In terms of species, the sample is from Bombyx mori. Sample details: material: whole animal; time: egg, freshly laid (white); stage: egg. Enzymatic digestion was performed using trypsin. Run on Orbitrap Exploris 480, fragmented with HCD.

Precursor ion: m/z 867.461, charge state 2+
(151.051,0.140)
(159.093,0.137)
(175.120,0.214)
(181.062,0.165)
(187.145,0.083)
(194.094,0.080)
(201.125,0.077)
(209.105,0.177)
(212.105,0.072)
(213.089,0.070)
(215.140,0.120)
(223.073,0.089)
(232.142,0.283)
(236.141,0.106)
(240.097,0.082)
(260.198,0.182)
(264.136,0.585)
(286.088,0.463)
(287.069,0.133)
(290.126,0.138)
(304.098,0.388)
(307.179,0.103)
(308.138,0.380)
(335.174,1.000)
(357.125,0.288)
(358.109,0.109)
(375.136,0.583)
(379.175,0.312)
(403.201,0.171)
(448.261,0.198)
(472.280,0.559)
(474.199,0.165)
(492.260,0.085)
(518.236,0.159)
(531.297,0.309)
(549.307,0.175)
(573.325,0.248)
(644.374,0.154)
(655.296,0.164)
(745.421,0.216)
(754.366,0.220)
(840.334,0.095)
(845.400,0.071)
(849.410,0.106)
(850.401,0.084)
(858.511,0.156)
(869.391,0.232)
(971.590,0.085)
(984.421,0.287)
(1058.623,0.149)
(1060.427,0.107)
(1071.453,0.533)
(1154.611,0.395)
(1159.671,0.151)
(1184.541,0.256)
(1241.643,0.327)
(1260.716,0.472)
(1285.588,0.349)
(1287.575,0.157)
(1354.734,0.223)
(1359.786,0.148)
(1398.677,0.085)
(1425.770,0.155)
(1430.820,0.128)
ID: (ac)-NM(ox)AVTTSLITATPDLK
Reliability: 80%
Alternative assignments: another sequence or form (prob. 20%)
Measured neutral mass: 1732.907 Da
Fragment assignments: 240.097 [b2-CH4SO], 260.198 [y2], 286.088 [b2-H2O], 287.069 [b2-NH3], 304.098 [b2], 357.125 [b3-H2O], 358.109 [b3-NH3], 375.136 [b3], 472.280 [y4], 474.199 [b4], 573.325 [y5], 644.374 [y6], 745.421 [y7], 858.511 [y8], 971.590 [y9], 1058.623 [y10], 1159.671 [y11], 1260.716 [y12], 1359.786 [y13], 1430.820 [y14]